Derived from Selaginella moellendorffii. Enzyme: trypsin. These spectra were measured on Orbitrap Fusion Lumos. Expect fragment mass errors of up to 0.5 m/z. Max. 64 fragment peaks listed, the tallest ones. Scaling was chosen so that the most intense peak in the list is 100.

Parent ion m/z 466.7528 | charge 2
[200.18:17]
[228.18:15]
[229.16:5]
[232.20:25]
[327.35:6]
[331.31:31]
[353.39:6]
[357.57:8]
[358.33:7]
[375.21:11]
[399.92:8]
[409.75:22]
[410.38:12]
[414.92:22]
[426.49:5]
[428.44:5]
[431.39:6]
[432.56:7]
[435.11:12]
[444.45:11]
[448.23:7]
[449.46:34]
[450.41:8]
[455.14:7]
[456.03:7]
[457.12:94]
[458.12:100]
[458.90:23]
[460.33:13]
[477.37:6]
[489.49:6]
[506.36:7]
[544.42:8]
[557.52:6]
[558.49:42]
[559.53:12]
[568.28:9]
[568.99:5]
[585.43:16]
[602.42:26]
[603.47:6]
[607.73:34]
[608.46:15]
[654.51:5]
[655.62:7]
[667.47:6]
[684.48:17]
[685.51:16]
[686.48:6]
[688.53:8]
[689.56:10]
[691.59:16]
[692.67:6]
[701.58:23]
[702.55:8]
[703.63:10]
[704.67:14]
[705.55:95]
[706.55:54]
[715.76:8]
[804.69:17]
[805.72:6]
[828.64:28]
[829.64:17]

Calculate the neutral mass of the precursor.
Neutral mass = 2 × (m/z − 1.00728) = 931.491 Da.

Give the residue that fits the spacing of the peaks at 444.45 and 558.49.
For a gap of 114.04, the match is asparagine (N), with residue mass 114.04.

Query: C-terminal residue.
It is arginine (R).

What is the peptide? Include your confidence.
- NLM[+15.9949]NLVGR, 0.99

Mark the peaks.
200.18 a2
228.18 b2
232.20 y2
331.31 y3
353.39 y6^2
375.21 b3
409.75 y7^2
444.45 y4
458.12 parent-H2O^2
558.49 y5
559.53 y5 isotope
585.43 b5-NH3
602.42 b5
603.47 b5 isotope
684.48 b6-NH3
688.53 y6-NH3
701.58 b6
702.55 b6 isotope
705.55 y6
706.55 y6 isotope

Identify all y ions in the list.
y2, y3, y4, y5, y6 and y7.

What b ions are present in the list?
b2, b3, b5 and b6.

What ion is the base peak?
The ion observed at m/z 458.12 is parent-H2O^2. It represents the whole peptide after loss of water.

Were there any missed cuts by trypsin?
No site was missed.